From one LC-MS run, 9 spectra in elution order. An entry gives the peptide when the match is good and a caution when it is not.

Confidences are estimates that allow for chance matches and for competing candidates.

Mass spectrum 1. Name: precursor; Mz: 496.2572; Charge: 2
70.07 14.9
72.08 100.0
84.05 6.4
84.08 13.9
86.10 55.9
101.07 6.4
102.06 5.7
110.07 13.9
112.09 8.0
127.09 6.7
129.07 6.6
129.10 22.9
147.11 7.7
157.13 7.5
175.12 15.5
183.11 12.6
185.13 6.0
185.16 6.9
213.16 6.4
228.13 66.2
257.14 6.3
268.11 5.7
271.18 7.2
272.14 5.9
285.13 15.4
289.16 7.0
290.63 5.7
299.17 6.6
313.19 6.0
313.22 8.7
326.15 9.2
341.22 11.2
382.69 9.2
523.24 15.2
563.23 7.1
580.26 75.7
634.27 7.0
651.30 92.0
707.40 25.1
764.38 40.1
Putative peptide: AGVLAGHD[-18.0106]NR - fairly confident
Labelled peaks: 175.12 y1 | 289.16 y2 | 523.24 y4 | 580.26 y5 | 290.63 y5++ | 651.30 y6 | 326.15 y6++ | 764.38 y7 | 382.69 y7++ | 129.07 b2 | 228.13 b3 | 341.22 b4 | 272.14 y2-NH3 | 563.23 y5-NH3 | 634.27 y6-NH3 | 101.07 a2 | 313.22 a4 | 157.13 int(LA-CO) | 185.13 int(LA) | 185.16 int(VL-CO) | 213.16 int(VL) | 72.08 V immonium | 86.10 L/I immonium | 110.07 H immonium | 112.09 R-NH3 immonium

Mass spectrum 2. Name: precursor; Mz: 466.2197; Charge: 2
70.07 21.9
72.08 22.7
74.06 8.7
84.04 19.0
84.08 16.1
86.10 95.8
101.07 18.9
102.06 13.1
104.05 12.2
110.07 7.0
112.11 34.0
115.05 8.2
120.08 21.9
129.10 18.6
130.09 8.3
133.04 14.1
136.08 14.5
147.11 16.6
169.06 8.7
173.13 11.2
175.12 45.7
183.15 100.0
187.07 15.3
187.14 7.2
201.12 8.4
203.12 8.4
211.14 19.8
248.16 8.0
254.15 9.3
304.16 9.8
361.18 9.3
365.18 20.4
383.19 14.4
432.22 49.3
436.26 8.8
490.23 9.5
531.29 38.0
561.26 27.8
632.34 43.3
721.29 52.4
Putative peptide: [+26.0157]-ALC[+57.0215]AEADR - leaning
Labelled peaks: 175.12 y1 | 361.18 y3 | 490.23 y4 | 561.26 y5 | 721.29 y6 | 211.14 b2 | 70.07 a1 | 183.15 a2 | 187.07 int(AD) | 84.04 E-H2O immonium | 86.10 L/I immonium | 102.06 E immonium | 133.04 C(cam) immonium

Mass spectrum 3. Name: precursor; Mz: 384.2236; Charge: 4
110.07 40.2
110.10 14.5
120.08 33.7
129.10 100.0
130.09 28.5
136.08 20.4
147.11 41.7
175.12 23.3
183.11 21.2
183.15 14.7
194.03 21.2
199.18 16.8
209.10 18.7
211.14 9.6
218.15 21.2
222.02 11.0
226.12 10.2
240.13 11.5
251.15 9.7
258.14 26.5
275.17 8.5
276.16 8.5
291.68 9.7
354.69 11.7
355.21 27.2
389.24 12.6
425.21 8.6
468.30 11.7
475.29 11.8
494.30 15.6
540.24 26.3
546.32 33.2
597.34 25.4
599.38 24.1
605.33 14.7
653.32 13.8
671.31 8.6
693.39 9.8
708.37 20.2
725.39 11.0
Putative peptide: [+26.0157]-KKLDAQVQELHAK - leaning
Labelled peaks: 147.11 y1 | 218.15 y2 | 355.21 y3 | 468.30 y4 | 597.34 y5 | 725.39 y6 | 291.68 b5++ | 129.10 y1-H2O | 130.09 y1-NH3 | 708.37 y6-NH3 | 354.69 y6-NH3++ | 494.30 b4-NH3 | 693.39 b6-NH3 | 110.07 H immonium

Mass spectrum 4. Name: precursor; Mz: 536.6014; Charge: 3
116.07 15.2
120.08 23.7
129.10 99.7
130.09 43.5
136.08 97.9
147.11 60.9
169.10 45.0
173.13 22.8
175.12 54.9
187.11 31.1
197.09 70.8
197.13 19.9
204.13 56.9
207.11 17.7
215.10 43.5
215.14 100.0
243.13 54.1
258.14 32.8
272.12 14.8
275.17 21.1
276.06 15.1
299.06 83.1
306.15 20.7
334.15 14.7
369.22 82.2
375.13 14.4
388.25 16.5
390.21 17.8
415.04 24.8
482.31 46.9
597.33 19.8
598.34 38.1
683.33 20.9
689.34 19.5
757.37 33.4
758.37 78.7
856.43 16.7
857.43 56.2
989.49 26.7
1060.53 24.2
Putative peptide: LQ[+0.9840]AAYAGDKADDIQK - confident
Labelled peaks: 147.11 y1 | 275.17 y2 | 388.25 y3 | 689.34 y6 | 989.49 y9 | 1060.53 y10 | 683.33 y13++ | 243.13 b2 | 129.10 y1-H2O | 130.09 y1-NH3 | 258.14 y2-NH3 | 215.14 a2 | 272.12 int(Q[+0.9840]AA) | 136.08 Y immonium

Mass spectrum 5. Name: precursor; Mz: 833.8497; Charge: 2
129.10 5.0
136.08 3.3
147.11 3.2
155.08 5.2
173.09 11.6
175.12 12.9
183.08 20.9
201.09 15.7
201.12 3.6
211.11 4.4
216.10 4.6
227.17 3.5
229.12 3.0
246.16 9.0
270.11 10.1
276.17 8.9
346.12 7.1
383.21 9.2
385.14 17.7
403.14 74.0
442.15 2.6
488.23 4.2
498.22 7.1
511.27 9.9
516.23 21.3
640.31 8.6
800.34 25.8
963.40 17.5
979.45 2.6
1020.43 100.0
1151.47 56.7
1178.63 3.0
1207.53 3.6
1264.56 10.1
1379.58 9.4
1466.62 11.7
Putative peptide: [+42.0106]-ASSDLMGYC[+57.0215]EQHAR - fairly confident
Labelled peaks: 175.12 y1 | 246.16 y2 | 383.21 y3 | 511.27 y4 | 640.31 y5 | 800.34 y6 | 963.40 y7 | 1020.43 y8 | 1151.47 y9 | 1264.56 y10 | 1379.58 y11 | 1466.62 y12 | 201.09 b2 | 403.14 b4 | 516.23 b5 | 183.08 b2-H2O | 270.11 b3-H2O | 385.14 b4-H2O | 498.22 b5-H2O | 173.09 a2 | 488.23 a5 | 201.12 int(DL-CO) | 229.12 int(DL) | 136.08 Y immonium

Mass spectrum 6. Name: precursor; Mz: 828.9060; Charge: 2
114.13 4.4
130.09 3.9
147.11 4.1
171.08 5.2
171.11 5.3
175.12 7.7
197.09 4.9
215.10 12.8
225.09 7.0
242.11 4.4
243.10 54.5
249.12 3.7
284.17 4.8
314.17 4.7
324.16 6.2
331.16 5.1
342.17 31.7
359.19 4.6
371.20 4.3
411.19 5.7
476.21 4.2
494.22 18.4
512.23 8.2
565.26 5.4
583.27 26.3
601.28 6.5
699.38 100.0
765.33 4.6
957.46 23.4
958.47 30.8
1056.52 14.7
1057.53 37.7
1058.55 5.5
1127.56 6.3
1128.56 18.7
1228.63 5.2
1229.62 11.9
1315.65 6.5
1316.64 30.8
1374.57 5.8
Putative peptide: [+42.0106]-EAVSTAVEEPPTTQR - leaning
Labelled peaks: 175.12 y1 | 699.38 y6 | 957.46 y8 | 1056.52 y9 | 1127.56 y10 | 1315.65 y12 | 243.10 b2 | 342.17 b3 | 601.28 b6 | 225.09 b2-H2O | 324.16 b3-H2O | 411.19 b4-H2O | 512.23 b5-H2O | 583.27 b6-H2O | 215.10 a2 | 314.17 a3 | 171.11 int(AV) | 331.16 int(TTQ) | 359.19 int(AVST)

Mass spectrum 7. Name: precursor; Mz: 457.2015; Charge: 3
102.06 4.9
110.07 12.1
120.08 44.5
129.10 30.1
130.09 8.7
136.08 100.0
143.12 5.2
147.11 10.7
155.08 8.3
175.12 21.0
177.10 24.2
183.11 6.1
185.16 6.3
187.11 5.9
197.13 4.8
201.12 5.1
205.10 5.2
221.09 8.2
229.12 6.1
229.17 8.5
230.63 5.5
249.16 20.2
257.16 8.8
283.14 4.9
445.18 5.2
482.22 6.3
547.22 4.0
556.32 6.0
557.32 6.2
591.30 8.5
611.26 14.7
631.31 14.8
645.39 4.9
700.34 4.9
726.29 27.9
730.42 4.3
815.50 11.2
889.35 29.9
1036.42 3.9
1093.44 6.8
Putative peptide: FQTEDDAQTGEK via the M+1 peak - tentative
Labelled peaks: 147.11 y1 | 611.26 y11++ | 1036.42 b9 | 1093.44 b10 | 129.10 y1-H2O | 130.09 y1-NH3 | 102.06 E immonium | 120.08 F immonium

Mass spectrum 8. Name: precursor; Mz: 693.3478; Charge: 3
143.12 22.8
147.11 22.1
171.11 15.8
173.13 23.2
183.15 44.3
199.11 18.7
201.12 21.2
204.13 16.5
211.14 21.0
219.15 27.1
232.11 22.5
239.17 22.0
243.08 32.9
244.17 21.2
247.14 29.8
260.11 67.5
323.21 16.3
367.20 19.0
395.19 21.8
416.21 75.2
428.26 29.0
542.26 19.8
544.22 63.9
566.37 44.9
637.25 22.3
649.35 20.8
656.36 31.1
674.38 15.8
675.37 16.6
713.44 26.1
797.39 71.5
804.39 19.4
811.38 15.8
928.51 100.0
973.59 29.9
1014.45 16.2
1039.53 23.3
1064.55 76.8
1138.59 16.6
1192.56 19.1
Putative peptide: ESPPAGQKTPDSGHVSQEPK via the M+2 peak - doubtful
Labelled peaks: 147.11 y1 | 244.17 y2 | 542.26 y10++

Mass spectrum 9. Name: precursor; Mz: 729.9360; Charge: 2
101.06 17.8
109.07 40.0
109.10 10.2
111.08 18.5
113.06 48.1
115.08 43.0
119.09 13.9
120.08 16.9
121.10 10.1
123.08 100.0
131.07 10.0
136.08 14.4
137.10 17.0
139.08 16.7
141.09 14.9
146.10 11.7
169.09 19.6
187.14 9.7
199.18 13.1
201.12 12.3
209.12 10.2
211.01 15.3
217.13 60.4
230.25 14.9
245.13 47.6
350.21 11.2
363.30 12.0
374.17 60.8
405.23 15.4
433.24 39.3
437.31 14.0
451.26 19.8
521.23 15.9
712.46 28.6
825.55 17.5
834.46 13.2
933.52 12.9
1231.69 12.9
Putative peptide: [+26.0157]-FAEFLLPLLIEK - tentative
Labelled peaks: 712.46 y6 | 825.55 y7 | 245.13 b2 | 374.17 b3 | 521.23 b4 | 146.10 a1 | 217.13 a2 | 437.31 int(LLPL) | 120.08 F immonium

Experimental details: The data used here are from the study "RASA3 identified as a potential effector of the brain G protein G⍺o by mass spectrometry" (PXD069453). Source organism: Mus musculus. Sample details: material: whole brain lysate immunoprecipitate; treatment: anti-Gαo IP, GDP; dose: 100 µM nucleotide; extract: gel plug in-gel tryptic digest. Proteins were proteolysed with trypsin. Acquisition was done on Q Exactive Plus.